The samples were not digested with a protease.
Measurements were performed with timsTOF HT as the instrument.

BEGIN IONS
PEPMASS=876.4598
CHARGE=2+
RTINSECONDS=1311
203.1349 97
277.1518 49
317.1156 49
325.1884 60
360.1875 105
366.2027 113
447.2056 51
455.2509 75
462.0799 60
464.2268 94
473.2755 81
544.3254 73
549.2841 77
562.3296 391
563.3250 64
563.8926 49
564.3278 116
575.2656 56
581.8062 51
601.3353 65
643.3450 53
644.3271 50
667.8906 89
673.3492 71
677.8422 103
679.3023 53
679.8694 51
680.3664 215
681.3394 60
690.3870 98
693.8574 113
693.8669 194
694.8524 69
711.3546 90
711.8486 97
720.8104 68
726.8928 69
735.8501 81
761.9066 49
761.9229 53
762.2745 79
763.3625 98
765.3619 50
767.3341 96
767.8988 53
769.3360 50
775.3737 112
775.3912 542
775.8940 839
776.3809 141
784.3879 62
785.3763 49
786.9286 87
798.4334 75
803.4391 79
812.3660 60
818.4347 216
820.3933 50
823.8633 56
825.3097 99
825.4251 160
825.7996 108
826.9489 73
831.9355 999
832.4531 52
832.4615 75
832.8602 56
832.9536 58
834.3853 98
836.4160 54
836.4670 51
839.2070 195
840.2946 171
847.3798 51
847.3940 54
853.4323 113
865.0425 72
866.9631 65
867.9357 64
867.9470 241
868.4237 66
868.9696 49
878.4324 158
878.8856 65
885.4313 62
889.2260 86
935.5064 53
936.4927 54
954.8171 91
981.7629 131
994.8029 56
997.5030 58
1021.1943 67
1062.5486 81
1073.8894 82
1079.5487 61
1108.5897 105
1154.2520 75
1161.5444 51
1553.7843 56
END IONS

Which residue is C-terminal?
A (alanine).

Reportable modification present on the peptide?
No.

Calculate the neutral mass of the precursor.
1750.905 Da, where the mass equals 2 times (m/z − 1.00728).

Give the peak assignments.
  831.9355 b16²⁺
  775.8940 b15²⁺ iso1
  775.3912 b15²⁺
  562.3296 y5
  867.9470 precursor-NH3²⁺
  818.4347 y9
  366.2027 y3
  693.8574 b14²⁺
  690.3870 y7
  473.2755 int. PVYL
  1062.5486 b10
  325.1884 int. GAPV
  679.3023 b6
  644.3271 b13²⁺

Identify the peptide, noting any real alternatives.
KGNYSERVGAGAPVYLA
Confidence in the match: 0.99

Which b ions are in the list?
b6, b10, b13, b14, b15 and b16.

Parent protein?
Histone H2A type 1-B (H2ac4, C0HKE1), residues 37 to 53; it is shared, with other genes numbering 4.

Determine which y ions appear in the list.
y3, y5, y7 and y9.

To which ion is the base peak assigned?
m/z 831.9355 = b16²⁺; the first 16 residues (KGNYSERVGAGAPVYL), charge 2+.